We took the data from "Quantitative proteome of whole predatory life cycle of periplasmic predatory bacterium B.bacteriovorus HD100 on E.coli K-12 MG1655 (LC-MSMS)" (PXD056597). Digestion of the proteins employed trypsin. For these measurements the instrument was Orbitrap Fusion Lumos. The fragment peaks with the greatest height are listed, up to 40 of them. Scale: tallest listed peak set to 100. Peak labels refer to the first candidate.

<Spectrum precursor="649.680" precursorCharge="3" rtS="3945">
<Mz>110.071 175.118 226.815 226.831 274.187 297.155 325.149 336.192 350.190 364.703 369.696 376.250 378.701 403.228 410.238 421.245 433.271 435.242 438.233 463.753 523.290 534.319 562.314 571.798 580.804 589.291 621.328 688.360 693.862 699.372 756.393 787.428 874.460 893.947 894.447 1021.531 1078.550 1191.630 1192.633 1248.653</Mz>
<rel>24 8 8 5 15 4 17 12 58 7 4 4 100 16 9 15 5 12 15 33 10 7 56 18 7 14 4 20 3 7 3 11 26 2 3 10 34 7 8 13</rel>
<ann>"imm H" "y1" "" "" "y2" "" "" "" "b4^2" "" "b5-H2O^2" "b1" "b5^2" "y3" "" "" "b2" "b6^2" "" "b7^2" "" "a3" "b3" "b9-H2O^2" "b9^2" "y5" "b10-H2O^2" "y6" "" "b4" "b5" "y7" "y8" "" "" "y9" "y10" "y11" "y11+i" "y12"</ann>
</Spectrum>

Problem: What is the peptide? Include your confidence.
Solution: [+304.2071]-AGEHGLGFSVVADEVR
Estimated probability: 99%